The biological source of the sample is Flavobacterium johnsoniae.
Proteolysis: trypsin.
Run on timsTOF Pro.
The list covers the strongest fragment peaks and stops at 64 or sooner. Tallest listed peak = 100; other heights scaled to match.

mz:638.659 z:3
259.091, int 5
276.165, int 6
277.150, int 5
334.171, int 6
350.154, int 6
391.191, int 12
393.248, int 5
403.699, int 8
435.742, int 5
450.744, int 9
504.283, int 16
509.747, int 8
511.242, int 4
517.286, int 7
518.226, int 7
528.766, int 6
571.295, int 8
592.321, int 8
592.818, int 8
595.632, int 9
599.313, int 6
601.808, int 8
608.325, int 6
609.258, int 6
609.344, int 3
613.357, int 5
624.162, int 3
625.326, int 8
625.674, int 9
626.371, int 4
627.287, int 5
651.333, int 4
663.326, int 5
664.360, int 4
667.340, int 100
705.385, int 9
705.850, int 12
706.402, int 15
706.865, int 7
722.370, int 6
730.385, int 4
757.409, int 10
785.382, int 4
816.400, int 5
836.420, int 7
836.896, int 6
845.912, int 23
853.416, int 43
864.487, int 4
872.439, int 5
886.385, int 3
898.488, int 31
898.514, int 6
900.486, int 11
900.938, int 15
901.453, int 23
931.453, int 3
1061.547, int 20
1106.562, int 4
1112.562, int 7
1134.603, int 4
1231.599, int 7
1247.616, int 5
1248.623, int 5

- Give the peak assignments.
    276.165 y2 +TR
  391.191 y3 +D
  504.283 y4 +L
  667.340 y5 +Y
  334.171 y5 2+
  853.416 y6 +W
  872.439 y13 2+
  900.938 y14 2+ +G
  898.488 b8
  1061.547 b9 +Y
  1247.616 b10 +W
  705.850 b11 2+ +Y
  1112.562 y8-NH3
  259.091 int(EE)
  1248.623 b10 M+1

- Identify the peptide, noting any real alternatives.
  #1 LGIDKEELYWYLDTR (prob. 99%)

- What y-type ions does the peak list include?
  y2, y3, y4, y5, y6, y13 and y14.